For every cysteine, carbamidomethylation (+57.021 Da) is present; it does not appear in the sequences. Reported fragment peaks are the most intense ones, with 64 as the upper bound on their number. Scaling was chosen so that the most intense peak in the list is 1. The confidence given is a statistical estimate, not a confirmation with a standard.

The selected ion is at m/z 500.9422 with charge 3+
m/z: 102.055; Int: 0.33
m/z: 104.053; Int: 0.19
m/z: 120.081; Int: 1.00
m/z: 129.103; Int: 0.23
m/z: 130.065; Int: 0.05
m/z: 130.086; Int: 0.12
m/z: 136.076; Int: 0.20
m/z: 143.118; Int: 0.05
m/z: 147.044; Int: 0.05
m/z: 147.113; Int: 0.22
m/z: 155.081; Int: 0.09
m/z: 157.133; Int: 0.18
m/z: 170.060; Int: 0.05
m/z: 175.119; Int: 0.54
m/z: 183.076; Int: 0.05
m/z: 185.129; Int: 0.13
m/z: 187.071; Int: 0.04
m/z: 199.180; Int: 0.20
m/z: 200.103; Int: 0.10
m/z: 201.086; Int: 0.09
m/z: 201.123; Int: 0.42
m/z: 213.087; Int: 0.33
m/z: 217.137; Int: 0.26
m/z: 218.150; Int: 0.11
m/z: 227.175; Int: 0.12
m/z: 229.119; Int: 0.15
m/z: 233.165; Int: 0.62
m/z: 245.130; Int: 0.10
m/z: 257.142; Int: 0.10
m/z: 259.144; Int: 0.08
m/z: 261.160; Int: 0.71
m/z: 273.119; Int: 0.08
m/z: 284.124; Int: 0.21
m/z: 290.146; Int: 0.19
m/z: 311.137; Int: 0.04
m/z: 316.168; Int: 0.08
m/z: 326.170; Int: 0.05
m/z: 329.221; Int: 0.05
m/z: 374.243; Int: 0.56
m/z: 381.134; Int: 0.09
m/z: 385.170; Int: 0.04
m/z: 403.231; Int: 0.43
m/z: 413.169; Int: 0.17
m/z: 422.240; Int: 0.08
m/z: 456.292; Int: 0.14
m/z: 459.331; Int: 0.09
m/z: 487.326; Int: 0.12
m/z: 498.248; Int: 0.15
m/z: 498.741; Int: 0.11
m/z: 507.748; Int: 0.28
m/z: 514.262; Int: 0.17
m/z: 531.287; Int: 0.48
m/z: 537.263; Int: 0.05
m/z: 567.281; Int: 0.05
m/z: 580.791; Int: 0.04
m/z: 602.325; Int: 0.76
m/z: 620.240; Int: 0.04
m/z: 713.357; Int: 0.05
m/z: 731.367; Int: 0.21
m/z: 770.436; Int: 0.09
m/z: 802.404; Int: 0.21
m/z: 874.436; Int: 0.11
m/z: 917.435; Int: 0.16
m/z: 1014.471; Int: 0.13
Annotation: {"120.081": "imm. F", "602.325": "y5", "261.160": "b2", "233.165": "a2", "374.243": "b3", "175.119": "y1", "531.287": "y4", "403.231": "y3", "201.123": "int LD-CO", "213.087": "int PD", "102.055": "imm. E", "507.748": "y9^2+", "284.124": "int PDA", "802.404": "y7", "731.367": "y6", "199.180": "int LI-CO", "290.146": "y2", "413.169": "int PDAE", "514.262": "y4-NH3", "917.435": "y8", "229.119": "int LD", "487.326": "b4", "227.175": "int LI", "498.741": "y9-H2O^2+", "200.103": "int AQ", "257.142": "y4-H2O^2+", "459.331": "a4", "201.086": "int AE", "770.436": "b7", "273.119": "y2-NH3", "183.076": "int AE-H2O", "326.170": "int LPD", "713.357": "y6-H2O", "187.071": "int DA"}
Peptide call: FLILPDAEAQLDR (65%); FLLLPDAEAQLDR (35%)
Precursor neutral mass: 1499.805 Da

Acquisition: The sample was taken from Homo sapiens. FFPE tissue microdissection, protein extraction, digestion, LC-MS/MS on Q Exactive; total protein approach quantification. The sample: material: colorectal tissue, microdissected cells (FFPE); clinical group: cancer. The experiment used HCD for fragmentation.